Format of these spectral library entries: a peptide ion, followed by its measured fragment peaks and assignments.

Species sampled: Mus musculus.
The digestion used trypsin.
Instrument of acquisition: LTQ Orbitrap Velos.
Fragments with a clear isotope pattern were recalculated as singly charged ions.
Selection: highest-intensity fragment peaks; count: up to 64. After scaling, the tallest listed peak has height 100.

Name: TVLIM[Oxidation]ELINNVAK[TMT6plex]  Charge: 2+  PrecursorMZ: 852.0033
173.129 (58) "a2"
180.102 (15)
197.129 (5)
199.181 (12) "LI-CO internal"
201.124 (100) "b2"
215.137 (3)
227.175 (10) "LI internal"
228.136 (2) "IN internal"
229.093 (8) "NN internal"
230.170 (34) "cleaved tag"
243.135 (3) "EL internal"
249.090 (8) "M[Oxidation]E-CO internal"
259.075 (5) "M[Oxidation]E-H2O internal"
261.127 (13) "IM[Oxidation] internal"
269.186 (3)
277.085 (34) "M[Oxidation]E internal"
289.126 (3)
296.197 (6) "b3-H2O"
314.208 (57) "b3"
326.171 (7)
328.161 (3) "NNV internal"
342.174 (3)
362.177 (2)
372.154 (4)
374.211 (15) "LIM[Oxidation] internal"
375.272 (2)
376.277 (48) "y1"
390.170 (45) "IM[Oxidation]E internal"
399.294 (3) "a4"
409.284 (3) "b4-H2O"
418.166 (3)
427.291 (8) "b4"
439.258 (3)
446.309 (3)
447.314 (69) "y2"
457.292 (3)
459.181 (2)
473.206 (3)
475.260 (7)
503.253 (20) "LIM[Oxidation]E internal"
546.382 (26) "y3"
572.270 (3)
590.288 (3)
602.320 (3)
616.340 (3)
639.367 (2) "b6-CH4SO"
643.393 (3) "y4-NH3"
660.424 (29) "y4"
703.368 (4) "b6"
757.449 (8)
758.439 (3)
774.468 (70) "y5"
785.441 (12)
887.552 (46) "y6"
898.522 (5)
926.110 (2)
983.589 (2)
1000.636 (19) "y7"
1111.656 (5)
1129.680 (15) "y8"
1185.701 (2)
1195.686 (4)
1212.710 (19) "y9-CH4SO"
1325.829 (2)
Probability: 99%

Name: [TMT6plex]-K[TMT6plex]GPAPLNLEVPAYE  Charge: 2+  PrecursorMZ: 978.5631
101.278 (2)
116.726 (2)
136.076 (22) "imm Y"
138.971 (2)
141.103 (16) "PA-CO internal"
169.098 (41) "PA internal"
175.158 (3)
197.132 (3)
204.155 (2)
205.814 (2)
207.113 (5) "AY-CO internal"
230.171 (29) "cleaved tag"
235.107 (7) "AY internal"
243.450 (2)
301.207 (4)
311.124 (29) "y2"
313.255 (2)
325.187 (5) "PLN internal"
332.162 (14) "PAY internal"
345.224 (11)
376.276 (4)
385.802 (2)
390.734 (5)
392.776 (7)
406.773 (20)
414.295 (5)
479.216 (26) "y4"
497.848 (13)
554.871 (12)
559.432 (4) "a1"
586.791 (3)
587.427 (15) "b1"
601.882 (2)
603.393 (4)
644.456 (7) "b2"
667.431 (4)
675.929 (16)
681.410 (4) "b9-NH3²⁺"
727.961 (3)
730.937 (3)
771.549 (4)
784.542 (9) "a4"
812.544 (26) "b4"
876.342 (2)
989.982 (3)
994.670 (5)
1022.680 (13) "b6"
1022.694 (5)
1077.338 (2)
1081.068 (3)
1136.722 (82) "b7"
1203.436 (3)
1221.815 (8) "a8"
1249.808 (36) "b8"
1249.824 (6)
1254.727 (6)
1350.845 (6)
1378.847 (100) "b9"
1449.952 (6)
1477.912 (22) "b10"
Probability: 99%

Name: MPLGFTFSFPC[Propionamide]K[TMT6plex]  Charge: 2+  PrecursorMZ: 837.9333
104.053 (20) "imm M"
120.081 (15) "imm F"
175.154 (1)
181.097 (4)
183.149 (19) "PL-CO internal"
201.106 (14) "a2"
205.097 (2) "GF internal"
206.100 (4)
207.114 (2) "FS-CO internal"
211.144 (13) "PL internal"
221.128 (4) "FT-CO internal"
223.534 (1)
224.316 (1)
229.101 (9) "b2"
230.170 (22) "cleaved tag"
231.112 (2) "FT-H2O internal"
235.109 (1) "FS internal"
244.112 (2) "PC[Propionamide]-CO internal"
245.751 (1)
249.124 (6) "FT internal"
268.165 (28) "PLG internal"
272.107 (2) "PC[Propionamide] internal"
288.134 (2) "GFT-H2O internal"
294.180 (2)
306.145 (6) "GFT internal"
318.142 (2)
318.182 (2) "LGF internal"
324.169 (4)
330.268 (2)
331.146 (2)
336.154 (2) "TFS internal"
342.185 (18) "b3"
371.217 (2)
376.276 (24) "y1"
387.239 (14)
390.690 (2)
399.206 (12) "b4"
415.233 (8) "PLGF internal"
427.199 (1)
434.105 (1)
445.669 (2)
491.255 (2)
498.271 (5)
501.249 (1)
518.280 (6)
530.301 (1)
550.323 (15) "y2"
646.375 (2)
647.375 (100) "y3"
699.256 (1)
714.329 (1)
783.071 (1)
794.444 (20) "y4"
881.477 (18) "y5"
894.133 (1)
934.384 (1)
1028.541 (10) "y6"
1110.664 (1)
1129.594 (9) "y7"
1276.658 (2) "y8"
1292.961 (1)
1333.693 (2) "y9"
1334.649 (1)
1446.726 (2)
Probability: 99%